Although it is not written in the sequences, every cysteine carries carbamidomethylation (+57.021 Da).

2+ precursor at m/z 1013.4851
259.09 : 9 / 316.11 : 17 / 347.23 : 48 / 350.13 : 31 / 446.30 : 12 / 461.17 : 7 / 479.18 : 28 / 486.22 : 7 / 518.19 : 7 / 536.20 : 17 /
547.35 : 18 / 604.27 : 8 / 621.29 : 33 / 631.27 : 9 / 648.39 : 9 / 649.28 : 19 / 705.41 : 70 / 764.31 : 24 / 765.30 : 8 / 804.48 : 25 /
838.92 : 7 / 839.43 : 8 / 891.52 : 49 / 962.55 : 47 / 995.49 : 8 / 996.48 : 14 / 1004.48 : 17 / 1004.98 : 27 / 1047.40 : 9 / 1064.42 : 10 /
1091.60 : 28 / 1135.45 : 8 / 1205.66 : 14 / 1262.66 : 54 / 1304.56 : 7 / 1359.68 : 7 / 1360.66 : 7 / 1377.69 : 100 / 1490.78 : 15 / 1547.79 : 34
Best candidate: YGEEGIDGNEASVGTTVTVK
Match probability: 0.99
Alternatives: -
Theoretical neutral mass: 2024.9538 Da; Mass error: +0.9 ppm; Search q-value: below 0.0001; From protein: Organic solvent ABC transporter (MXAN_3745, Q1D5Z6); Residues: 102-121; Precursor neutral mass: 2024.956 Da
Peak assignments:
y3: 347.23
y4: 446.30
y5: 547.35
y6: 648.39
y7: 705.41
y8: 804.48
y9: 891.52
y10: 962.55
y11: 1091.60
y13: 1262.66
y14: 1377.69
y15: 1490.78
y16: 1547.79
y17²⁺: 838.92
b3: 350.13
b4: 479.18
b5: 536.20
b6: 649.28
b7: 764.31
b10: 1064.42
b11: 1135.45
y14-H2O: 1359.68
y14-NH3: 1360.66
b4-H2O: 461.17
b5-H2O: 518.19
b6-H2O: 631.27
b10-NH3: 1047.40
a6: 621.29
prec-H2O²⁺: 1004.48
prec-NH3²⁺: 1004.98
int. EE: 259.09
int. GEE: 316.11
y17²⁺+i: 839.43

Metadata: Organism(s): Myxococcus xanthus DK 1622. Conditions of this sample: strain: DK1622 background; material: cells. Proteins were proteolysed with trypsin. Mass spectrometer Orbitrap Exploris 480, fragmentation HCD.